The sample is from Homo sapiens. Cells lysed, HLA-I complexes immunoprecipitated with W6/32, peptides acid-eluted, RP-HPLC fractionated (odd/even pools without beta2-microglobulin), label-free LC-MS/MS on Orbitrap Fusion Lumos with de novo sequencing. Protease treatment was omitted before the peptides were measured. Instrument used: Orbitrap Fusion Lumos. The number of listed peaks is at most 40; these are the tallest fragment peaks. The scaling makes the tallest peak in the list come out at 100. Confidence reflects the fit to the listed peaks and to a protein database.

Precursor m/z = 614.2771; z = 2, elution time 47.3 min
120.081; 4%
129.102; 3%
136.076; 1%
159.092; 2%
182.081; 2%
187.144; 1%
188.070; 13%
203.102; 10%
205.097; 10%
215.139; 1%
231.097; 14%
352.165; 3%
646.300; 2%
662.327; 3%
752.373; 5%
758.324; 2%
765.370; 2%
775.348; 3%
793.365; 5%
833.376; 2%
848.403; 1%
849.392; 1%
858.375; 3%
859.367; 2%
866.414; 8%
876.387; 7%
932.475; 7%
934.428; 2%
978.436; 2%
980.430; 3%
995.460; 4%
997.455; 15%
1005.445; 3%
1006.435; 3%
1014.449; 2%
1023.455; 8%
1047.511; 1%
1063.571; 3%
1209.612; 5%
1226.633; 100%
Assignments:
| m/z | ion |
|---|---|
| 205.097 | y1 +W |
| 352.165 | y2 +F |
| 752.373 | y6 |
| 866.414 | y7 +N |
| 997.455 | y8 +M |
| 231.097 | b2 +TE |
| 876.387 | b8 |
| 1023.455 | b9 +F |
| 848.403 | y7-H2O |
| 849.392 | y7-NH3 |
| 980.430 | y8-NH3 |
| 858.375 | b8-H2O |
| 859.367 | b8-NH3 |
| 1005.445 | b9-H2O |
| 1006.435 | b9-NH3 |
| 203.102 | a2 |
| 995.460 | a9 |
| 120.081 | imm(F) |
| 159.092 | imm(W) |
Top candidate: TEMNGKNTFW [0.99]
Molecular formula: C54H78N14O17S
Explained intensity: 39%
Bonds covered: 5 of 9
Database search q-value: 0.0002
Organism: Homo sapiens
Residues whose order the peaks leave open: T1-E2, G5-T8